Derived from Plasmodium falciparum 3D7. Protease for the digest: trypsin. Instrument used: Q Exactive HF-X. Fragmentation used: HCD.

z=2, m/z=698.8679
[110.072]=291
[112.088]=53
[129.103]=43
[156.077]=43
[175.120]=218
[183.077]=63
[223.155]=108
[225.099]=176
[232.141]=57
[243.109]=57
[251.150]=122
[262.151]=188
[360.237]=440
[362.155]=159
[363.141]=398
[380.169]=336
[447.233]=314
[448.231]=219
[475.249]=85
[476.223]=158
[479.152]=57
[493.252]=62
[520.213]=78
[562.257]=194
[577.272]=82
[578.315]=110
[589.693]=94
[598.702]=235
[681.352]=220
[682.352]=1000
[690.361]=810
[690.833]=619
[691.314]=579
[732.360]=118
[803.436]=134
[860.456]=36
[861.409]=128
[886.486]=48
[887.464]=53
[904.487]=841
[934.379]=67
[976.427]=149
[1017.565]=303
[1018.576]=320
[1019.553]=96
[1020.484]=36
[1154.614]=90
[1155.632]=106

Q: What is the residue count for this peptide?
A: Residues: 12.

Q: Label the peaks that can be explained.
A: y1 +R 175.12; y2 +G 232.14; y3 +K 360.24; y6 +TND 690.36; y7 +I 803.44; y8 +T 904.49; y9 +I 1017.57; y10 +H 1154.61; b2 +QN 243.11; b3 +H 380.17; b4 +I 493.25; y8-H2O 886.49; y8-NH3 887.46; b2-H2O 225.10; b3-H2O 362.16; b3-NH3 363.14; b4-H2O 475.25; b4-NH3 476.22; b5-NH3 577.27; b9-NH3 1020.48; HI-CO internal 223.16; HI internal 251.15; imm(H) 110.07; imm(R-NH3) 112.09; y9 iso1 1018.58

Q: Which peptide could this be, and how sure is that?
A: {"QNHITITNDKGR": 0.99}

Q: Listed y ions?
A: y1, y2, y3, y6, y7, y8, y9 and y10.